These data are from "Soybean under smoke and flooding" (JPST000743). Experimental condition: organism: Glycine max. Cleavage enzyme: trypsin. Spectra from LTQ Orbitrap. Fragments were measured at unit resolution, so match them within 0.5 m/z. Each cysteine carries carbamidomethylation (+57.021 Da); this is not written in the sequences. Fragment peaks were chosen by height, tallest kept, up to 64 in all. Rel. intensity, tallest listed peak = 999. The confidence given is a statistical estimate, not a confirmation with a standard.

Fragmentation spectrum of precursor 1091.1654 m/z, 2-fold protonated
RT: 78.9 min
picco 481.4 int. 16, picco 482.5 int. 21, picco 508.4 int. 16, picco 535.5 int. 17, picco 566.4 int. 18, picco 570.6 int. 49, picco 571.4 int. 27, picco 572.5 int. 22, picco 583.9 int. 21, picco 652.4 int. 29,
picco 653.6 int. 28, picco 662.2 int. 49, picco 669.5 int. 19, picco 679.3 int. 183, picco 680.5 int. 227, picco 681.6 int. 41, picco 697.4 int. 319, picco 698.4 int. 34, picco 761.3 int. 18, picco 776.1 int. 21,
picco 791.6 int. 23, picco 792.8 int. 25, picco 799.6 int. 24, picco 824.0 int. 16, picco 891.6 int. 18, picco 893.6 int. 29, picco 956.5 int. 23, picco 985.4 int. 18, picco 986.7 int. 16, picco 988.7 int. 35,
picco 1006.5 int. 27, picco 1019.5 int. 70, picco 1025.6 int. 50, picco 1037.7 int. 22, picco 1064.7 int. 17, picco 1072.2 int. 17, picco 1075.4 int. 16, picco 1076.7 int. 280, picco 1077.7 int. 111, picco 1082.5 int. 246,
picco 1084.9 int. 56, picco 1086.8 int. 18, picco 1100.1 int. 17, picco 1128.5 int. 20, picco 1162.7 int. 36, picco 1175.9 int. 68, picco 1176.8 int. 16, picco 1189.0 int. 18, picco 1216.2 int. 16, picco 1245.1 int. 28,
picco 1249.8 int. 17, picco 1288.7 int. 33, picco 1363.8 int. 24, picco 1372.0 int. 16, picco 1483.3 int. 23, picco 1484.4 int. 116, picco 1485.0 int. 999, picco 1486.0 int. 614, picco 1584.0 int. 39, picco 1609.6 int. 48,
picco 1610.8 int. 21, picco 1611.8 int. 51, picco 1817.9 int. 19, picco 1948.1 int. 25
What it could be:
#1 VLGINTVPVLVGPVSYLLLSK (highly likely)
Mods: none
Formula: C104H177N23O27
Mass error: -1.0 ppm
Cleavages seen: 8 of 20
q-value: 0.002
Observed mass: 2180.316 Da
Stretches of unproven order: V1-G3, I4-T6, P8-V9, P13-L19, S20-K21
Explained peaks:
| m/z | ion |
|---|---|
| 570.6 | a(6) |
| 679.3 | b(7)-H2O |
| 680.5 | b(7)-NH3 |
| 681.6 | b(7)-NH3 M+1 |
| 697.4 | b(7) |
| 698.4 | b(7) M+1 |
| 792.8 | y(15)²⁺ |
| 893.6 | b(9) |
| 956.5 | y(18)²⁺ |
| 988.7 | b(10)-H2O |
| 1006.5 | b(10) |
| 1019.5 | y(9) |
| 1076.7 | y(10) |
| 1077.7 | y(10) M+1 |
| 1082.5 | p-H2O²⁺ |
| 1162.7 | b(12) |
| 1175.9 | y(11) |
| 1176.8 | y(11) M+1 |
| 1288.7 | y(12) |
| 1485.0 | y(14) |
| 1486.0 | y(14) M+1 |
| 1584.0 | y(15) |
| 1948.1 | b(19) |